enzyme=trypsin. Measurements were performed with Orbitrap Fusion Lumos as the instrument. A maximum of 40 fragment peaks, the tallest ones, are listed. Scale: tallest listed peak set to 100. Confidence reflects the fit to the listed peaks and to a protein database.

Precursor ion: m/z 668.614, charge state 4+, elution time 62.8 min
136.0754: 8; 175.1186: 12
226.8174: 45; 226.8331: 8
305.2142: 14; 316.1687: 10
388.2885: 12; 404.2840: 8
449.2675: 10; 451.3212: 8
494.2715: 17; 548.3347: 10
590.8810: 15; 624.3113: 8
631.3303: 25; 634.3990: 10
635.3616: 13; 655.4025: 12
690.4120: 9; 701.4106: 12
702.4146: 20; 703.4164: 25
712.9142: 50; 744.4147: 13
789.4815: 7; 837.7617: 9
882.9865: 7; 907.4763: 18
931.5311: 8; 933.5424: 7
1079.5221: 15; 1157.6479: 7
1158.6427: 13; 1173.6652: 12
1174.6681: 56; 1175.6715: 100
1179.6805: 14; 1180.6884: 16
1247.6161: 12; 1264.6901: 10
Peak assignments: 175.1186 is y(1); 494.2715 is y(4); 631.3303 is y(5); 316.1687 is y(5)^2; 744.4147 is y(6); 907.4763 is y(7); 1079.5221 is y(9); 1247.6161 is y(11); 624.3113 is y(11)^2; 449.2675 is b(2); 548.3347 is b(3); 635.3616 is b(4); 590.8810 is b(6)^2; 655.4025 is b(7)^2; 712.9142 is b(8)^2; 882.9865 is b(12)^2; 136.0754 is immonium Y; 305.2142 is tag ion
Hits:
* (tmtpro)-GSVSLK(tmtpro)EDPAGN(deam)YIHYGVR - 98%
Modified residues: a TMTpro tag on the N-terminus, a TMTpro tag on K6 and deamidation on N12
Theoretical neutral mass: 2670.4263 Da
Explained intensity: 39%
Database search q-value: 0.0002
Residues whose order the peaks leave open: G1-S2, L5-K6, P9-A10, G11-N12, Y16-V18